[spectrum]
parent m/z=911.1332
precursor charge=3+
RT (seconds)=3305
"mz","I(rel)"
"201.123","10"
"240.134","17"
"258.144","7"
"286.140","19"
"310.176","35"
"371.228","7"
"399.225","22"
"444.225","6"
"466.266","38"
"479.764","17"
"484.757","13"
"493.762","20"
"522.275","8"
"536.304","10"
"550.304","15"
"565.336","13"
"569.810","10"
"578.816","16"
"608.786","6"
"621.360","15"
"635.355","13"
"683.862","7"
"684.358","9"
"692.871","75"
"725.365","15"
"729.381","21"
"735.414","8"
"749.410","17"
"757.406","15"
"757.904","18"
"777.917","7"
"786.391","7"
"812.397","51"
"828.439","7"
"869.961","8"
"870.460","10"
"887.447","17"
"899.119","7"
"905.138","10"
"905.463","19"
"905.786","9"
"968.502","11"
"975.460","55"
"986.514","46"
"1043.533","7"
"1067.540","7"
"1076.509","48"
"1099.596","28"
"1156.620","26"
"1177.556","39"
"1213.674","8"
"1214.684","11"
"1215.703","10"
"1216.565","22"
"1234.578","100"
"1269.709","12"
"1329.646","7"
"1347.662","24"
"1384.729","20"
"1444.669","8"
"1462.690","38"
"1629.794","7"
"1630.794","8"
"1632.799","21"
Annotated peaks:
| m/z | ion |
|---|---|
| 201.123 | internal-TV |
| 240.134 | b2-18 |
| 258.144 | b2 |
| 286.140 | internal-EVG |
| 310.176 | y2 |
| 371.228 | internal-GTVI |
| 399.225 | internal-IGID |
| 444.225 | b8^2+ |
| 466.266 | y4 |
| 484.757 | b9-18^2+ |
| 493.762 | b9^2+ |
| 550.304 | b10^2+ |
| 565.336 | y5 |
| 569.810 | b11-18^2+ |
| 578.816 | b11^2+ |
| 608.786 | y11-18^2+ |
| 635.355 | b12^2+ |
| 683.862 | b13-18^2+ |
| 684.358 | b13-17^2+ |
| 692.871 | b13^2+ |
| 725.365 | y6 |
| 729.381 | b6 |
| 749.410 | b14^2+ |
| 777.917 | b15^2+ |
| 786.391 | b7 |
| 812.397 | y7 |
| 828.439 | b16^2+ |
| 869.961 | b17-18^2+ |
| 870.460 | b17-17^2+ |
| 887.447 | b8 |
| 905.138 | precursor-18^3+ |
| 905.463 | precursor-17^3+ |
| 968.502 | b9-18 |
| 975.460 | y8 |
| 986.514 | b9 |
| 1076.509 | y9 |
| 1099.596 | b10 |
| 1156.620 | b11 |
| 1177.556 | y10 |
| 1216.565 | y11-18 |
| 1234.578 | y11 |
| 1269.709 | b12 |
| 1329.646 | y12-18 |
| 1347.662 | y12 |
| 1384.729 | b13 |
| 1444.669 | y13-18 |
| 1462.690 | y13 |
| 1632.799 | y15 |
Possible sequences:
  KEKDEVGTVIGIDLGTTYSC[Carbamidomethyl]VGVYK: 99%
Modified residues: carbamidomethylation on C20 | Elemental formula: C120H195N29O41S | Monoisotopic mass: 2730.3786 Da | Mass error: -0.3 ppm | Explained intensity: 86% | Bonds covered: 18 of 24 | Protein: Endoplasmic reticulum chaperone BIP (PSYICH_LOCUS7878, A0A9P0CZ49) | Residues: 24-48 | Species: Psylliodes chrysocephalus | Neutral mass: 2730.378 Da | Order taken from the database: K1-E2, K3-V6, G22-V23, Y24-K25

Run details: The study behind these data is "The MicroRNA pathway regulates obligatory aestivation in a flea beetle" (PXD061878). The sample originates from Psylliodes chrysocephalus. The study asks whether the microRNA pathway regulates obligatory summer dormancy (aestivation) in the cabbage stem flea beetle. Female adults fed dsRNA against Dicer-1 and Drosha, or control dsRNA against GFP, were sampled before aestivation (5 days) and during aestivation (15 days), with controls also at 30 days. Whole-body proteomes were compared by label-free quantification. Sample details: material: whole body, adult females (pool of 4). The proteins had been digested by trypsin. Instrument = Q Exactive; fragmentation = HCD.